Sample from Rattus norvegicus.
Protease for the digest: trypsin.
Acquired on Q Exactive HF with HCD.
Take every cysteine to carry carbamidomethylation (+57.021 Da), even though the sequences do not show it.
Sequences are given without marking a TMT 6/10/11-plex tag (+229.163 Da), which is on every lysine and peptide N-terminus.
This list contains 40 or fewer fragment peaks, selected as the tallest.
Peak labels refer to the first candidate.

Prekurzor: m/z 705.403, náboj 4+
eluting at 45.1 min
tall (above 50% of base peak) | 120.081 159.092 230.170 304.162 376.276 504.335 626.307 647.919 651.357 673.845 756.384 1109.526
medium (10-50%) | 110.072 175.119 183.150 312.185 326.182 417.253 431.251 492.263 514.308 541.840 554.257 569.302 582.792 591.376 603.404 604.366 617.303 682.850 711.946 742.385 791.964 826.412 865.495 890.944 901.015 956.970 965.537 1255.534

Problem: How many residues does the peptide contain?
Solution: Residue count: 19.

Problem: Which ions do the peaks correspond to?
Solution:
120.081 → imm. F
230.170 → whole tag
376.276 → y(1)+
504.335 → y(2)+
541.840 → b(6)++
591.376 → b(7)++
603.404 → y(3)+
647.919 → b(8)++
711.946 → b(9)++
791.964 → b(10)++
865.495 → b(11)++
901.015 → b(12)++
965.537 → b(13)++

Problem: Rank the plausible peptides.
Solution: ANVPNKVIQCFAETGQVQK - very high, 99%